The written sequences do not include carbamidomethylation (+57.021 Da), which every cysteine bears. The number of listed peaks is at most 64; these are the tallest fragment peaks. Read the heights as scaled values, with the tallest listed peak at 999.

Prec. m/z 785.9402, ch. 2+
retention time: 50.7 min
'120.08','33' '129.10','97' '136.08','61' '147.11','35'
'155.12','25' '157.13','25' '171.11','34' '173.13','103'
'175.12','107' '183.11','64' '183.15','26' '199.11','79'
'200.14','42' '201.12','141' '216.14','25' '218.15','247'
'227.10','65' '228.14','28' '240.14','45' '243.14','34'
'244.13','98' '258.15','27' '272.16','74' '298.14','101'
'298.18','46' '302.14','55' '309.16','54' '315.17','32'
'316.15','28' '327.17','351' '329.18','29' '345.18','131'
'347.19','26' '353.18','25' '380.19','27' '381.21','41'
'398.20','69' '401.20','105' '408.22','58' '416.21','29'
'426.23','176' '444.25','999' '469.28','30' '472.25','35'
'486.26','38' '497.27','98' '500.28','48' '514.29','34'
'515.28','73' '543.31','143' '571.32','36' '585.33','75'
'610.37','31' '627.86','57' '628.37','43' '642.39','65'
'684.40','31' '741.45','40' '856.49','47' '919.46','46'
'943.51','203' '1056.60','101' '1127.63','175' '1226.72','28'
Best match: SGVTVAISDVVVPEAK
Chance of being right: 0.99
PTMs: none; Precursor error: +2.8 ppm; Backbone bonds with an ion: 13 of 15; Organism: Streptomyces peucetius
Interpreted peaks:
y1: 147.11
y2: 218.15
y3: 347.19
y5: 543.31
y6: 642.39
y7: 741.45
y8: 856.49
y9: 943.51
y10: 1056.60
b3: 244.13
b4: 345.18
b5: 444.25
b6: 515.28
b7: 628.37
b12: 1127.63
y1-H2O: 129.10
y2-H2O: 200.14
y2-NH3: 201.12
y3-H2O: 329.18
b4-H2O: 327.17
b5-H2O: 426.23
b6-H2O: 497.27
a3: 216.14
internal VA: 171.11
internal PE-CO: 199.11
internal PE: 227.10
internal TVA: 272.16
internal PEA: 298.14
internal SDV: 302.14
internal ISD: 316.15
internal SDVV: 401.20

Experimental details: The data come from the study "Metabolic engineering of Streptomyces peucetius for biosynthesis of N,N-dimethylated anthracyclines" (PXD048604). The sample was taken from Streptomyces peucetius subsp. caesius. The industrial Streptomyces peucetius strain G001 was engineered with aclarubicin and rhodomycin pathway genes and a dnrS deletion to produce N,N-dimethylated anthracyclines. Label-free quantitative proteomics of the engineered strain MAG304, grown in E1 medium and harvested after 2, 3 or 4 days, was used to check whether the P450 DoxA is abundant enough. Biomass lysed in SDS buffer, chloroform-methanol precipitation, RapiGest, DTT/iodoacetamide, trypsin digestion, StageTip C18 desalting; nanoLC (HSS T3 C18) on Q Exactive HF, positive DDA, MaxQuant LFQ. Protease: trypsin. Spectra from Q Exactive HF, fragmentation method HCD.